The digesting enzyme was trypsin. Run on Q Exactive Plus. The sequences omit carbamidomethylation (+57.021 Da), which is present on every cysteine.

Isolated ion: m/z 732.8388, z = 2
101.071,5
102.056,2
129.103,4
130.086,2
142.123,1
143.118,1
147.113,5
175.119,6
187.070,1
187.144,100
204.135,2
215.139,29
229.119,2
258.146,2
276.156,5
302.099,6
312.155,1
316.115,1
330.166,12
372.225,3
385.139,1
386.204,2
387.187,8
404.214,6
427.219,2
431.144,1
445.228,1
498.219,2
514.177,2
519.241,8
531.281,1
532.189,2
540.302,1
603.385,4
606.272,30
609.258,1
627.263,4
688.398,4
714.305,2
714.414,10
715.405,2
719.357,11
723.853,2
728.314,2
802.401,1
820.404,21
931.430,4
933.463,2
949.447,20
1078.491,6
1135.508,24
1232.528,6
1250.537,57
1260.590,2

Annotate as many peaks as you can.
mz,ion
147.113,y1
276.156,y2
404.214,y3
519.241,y4
606.272,y5
719.357,y6
820.404,y7
949.447,y8
1078.491,y9
1135.508,y10
1250.537,y11
215.139,b2
330.166,b3
387.187,b4
129.103,y1-H2O
130.086,y1-NH3
258.146,y2-H2O
386.204,y3-H2O
802.401,y7-H2O
931.430,y8-H2O
1232.528,y11-H2O
312.155,b3-H2O
498.219,b5-H2O
627.263,b6-H2O
728.314,b7-H2O
187.144,a2
187.070,GE internal
229.119,LD internal
302.099,DGE internal
316.115,GEE internal
431.144,DGEE internal
101.071,imm Q
102.056,imm E

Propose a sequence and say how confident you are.
TLDGEETISDQEK (0.99)

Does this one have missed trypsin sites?
No missed sites.

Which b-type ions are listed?
b2, b3 and b4.

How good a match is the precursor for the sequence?
The mass error is +0.2 ppm, as the calculated m/z is 732.8387.

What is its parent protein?
F-actin-capping protein subunit alpha (NEZAVI_LOCUS1744, A0A9P0H246), residues 2 to 14.